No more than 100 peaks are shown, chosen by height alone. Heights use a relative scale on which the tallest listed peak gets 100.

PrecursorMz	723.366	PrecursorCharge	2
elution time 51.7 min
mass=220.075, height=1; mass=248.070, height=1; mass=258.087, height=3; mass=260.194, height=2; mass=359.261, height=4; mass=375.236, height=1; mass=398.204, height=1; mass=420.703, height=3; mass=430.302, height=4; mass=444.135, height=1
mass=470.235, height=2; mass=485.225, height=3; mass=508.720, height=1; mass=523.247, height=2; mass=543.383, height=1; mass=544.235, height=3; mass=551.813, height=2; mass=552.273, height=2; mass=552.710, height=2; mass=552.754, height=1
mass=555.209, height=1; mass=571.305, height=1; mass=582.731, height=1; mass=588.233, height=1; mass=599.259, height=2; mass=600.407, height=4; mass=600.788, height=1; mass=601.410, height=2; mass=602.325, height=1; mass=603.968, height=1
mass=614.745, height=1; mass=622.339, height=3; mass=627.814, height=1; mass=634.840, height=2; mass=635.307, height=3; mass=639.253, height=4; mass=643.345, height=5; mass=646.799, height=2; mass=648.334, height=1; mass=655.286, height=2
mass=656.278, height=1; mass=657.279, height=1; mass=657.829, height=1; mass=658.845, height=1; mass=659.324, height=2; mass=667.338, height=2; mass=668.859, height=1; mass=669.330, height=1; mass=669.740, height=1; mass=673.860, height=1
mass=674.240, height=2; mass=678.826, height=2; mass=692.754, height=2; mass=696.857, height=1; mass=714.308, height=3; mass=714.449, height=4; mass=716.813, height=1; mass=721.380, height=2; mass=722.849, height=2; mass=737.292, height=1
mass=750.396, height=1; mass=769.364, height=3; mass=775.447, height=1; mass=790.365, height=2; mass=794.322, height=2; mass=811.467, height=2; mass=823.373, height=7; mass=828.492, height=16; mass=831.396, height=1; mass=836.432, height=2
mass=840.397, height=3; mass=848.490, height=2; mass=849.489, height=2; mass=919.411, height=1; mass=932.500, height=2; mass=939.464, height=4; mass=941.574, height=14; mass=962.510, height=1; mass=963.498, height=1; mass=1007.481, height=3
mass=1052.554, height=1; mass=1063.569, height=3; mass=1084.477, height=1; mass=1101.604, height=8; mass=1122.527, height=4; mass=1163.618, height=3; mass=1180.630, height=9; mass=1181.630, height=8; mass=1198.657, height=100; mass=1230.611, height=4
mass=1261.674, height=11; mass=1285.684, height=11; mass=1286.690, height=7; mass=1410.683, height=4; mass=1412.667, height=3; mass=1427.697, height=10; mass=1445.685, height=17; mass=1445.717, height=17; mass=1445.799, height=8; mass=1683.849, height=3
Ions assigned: 260.194 = y2, 359.261 = y3, 430.302 = y4, 543.383 = y5, 600.407 = y6, 714.449 = y7, 828.492 = y8, 941.574 = y9, 1101.604 = y10, 1198.657 = y11, 1285.684 = y12, 643.345 = y12^2, 248.070 = b2, 811.467 = y8-NH3, 634.840 = y12-NH3^2, 220.075 = a2, 1445.717 = precursor, 599.259 = int PC[Carbamidomethyl]LNN, 656.278 = int PC[Carbamidomethyl]LNNG, 601.410 = y6 isotope, 657.279 = int PC[Carbamidomethyl]LNNG isotope, 1286.690 = y12 isotope
Call: C[Carbamidomethyl]SPC[Carbamidomethyl]LNNGIAVLK (near certain, 99%)
Chemical formula: C60H104N18O19S2; Monoisotopic mass: 1444.7167 Da; Intensity explained: 50%; Cleavages seen: 11 of 12; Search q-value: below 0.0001; Order not shown by the fragments: L12-K13

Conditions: Cleavage enzyme: trypsin. Instrument used: timsTOF Pro.